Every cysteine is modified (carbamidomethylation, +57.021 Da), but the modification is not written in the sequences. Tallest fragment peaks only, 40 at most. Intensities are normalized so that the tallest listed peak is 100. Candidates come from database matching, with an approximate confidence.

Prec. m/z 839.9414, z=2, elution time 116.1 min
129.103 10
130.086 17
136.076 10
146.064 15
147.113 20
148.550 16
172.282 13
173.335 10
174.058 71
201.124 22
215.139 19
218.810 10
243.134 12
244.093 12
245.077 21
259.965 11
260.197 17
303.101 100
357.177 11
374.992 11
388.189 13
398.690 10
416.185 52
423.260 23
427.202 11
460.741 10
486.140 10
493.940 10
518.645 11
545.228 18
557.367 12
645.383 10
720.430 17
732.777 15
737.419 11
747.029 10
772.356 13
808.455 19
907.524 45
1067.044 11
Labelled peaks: y1-H2O 129.10; y1-NH3 130.09; imm. Y 136.08; a1 146.06; y1 147.11; b1 174.06; internal-TV 201.12; internal-EL-CO 215.14; internal-EL 243.13; internal-EN 244.09; y2 260.20; b2 303.10; internal-LEN 357.18; a3 388.19; b3 416.19; y3 423.26; b4 545.23; y6 737.42; b6 772.36; y7 808.46; y8 907.52
Interpretation: [Acetyl]-MELENIVANTVYLK (confident)
Elemental formula: C75H123N17O24S | Precursor error: +2.1 ppm | Share of listed intensity explained: 70% | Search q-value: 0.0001 | Measured neutral mass: 1677.868 Da | Residues whose order the peaks leave open: N5-I6, N9-V11

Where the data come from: Digestion enzyme: trypsin. Acquisition instrument: Q Exactive.